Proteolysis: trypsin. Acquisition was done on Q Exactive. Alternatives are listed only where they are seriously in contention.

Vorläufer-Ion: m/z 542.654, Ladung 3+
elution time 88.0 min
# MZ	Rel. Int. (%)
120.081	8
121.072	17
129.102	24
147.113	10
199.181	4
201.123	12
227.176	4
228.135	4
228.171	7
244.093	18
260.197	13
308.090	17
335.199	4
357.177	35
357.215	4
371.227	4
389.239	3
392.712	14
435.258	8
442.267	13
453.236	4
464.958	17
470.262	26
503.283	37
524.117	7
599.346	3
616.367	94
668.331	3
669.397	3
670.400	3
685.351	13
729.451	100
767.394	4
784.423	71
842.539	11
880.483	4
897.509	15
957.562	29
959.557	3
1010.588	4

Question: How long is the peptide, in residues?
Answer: Length: 14 residues.

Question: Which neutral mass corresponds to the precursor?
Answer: 1624.940 Da, which is the difference m/z − 1.00728 multiplied by 3.

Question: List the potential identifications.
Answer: VKEALQDILLNEIK (confidence 99%)

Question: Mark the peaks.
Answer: y6+ = 729.451, y5+ = 616.367, b7+ = 784.423, y4+ = 503.283, int(LQD) = 357.177, y8+ = 957.562, int(LQDI) = 470.262, y1-H2O+ = 129.102, int(QD) = 244.093, b8+ = 897.509, b7++ = 392.712, y2+ = 260.197, int(KEAL) = 442.267, y7+ = 842.539, y1+ = 147.113, b2+ = 228.171, int(LN) = 228.135, b7-NH3+ = 767.394, y3-H2O+ = 371.227, int(IL) = 227.176, b9+ = 1010.588, b3+ = 357.215, b6++ = 335.199, b8-NH3+ = 880.483, int(IL-CO) = 199.181, y3+ = 389.239, b6+ = 669.397, y5-NH3+ = 599.346

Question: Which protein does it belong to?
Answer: Putative salivary secreted protein (Q4PN29, Ixodes scapularis), residues 192 to 205.